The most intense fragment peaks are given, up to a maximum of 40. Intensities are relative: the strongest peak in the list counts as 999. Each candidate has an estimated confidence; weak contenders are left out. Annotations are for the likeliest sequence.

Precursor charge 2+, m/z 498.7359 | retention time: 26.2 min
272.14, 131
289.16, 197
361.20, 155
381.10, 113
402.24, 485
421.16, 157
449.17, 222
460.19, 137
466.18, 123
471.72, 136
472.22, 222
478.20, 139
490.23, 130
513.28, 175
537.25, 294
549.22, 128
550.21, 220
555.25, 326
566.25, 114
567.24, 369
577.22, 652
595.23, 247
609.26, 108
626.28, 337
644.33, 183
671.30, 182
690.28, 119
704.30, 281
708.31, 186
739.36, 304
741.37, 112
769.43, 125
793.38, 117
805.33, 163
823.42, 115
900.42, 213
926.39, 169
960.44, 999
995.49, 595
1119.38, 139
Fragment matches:
  289.16 y2 +NR
  402.24 y3 +I
  555.25 y4 +E[Cation:Al]
  626.28 y5 +A
  739.36 y6 +I
  595.23 b5
  708.31 b6 +I
  272.14 y2-NH3
  609.26 y5-NH3
  577.22 b5-H2O
  805.33 b7-NH3
  567.24 a5
First choice: QEIAEINR with an aluminium ion in place of three protons (+23.958 Da); the site is not settled
Chance of being right: 90%
Measured neutral mass: 995.457 Da

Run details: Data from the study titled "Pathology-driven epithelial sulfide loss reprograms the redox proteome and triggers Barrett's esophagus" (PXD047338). Material from Homo sapiens was analysed. Experimental condition: material: esophageal biopsy. Protease: trypsin. Instrument used: timsTOF Pro 2.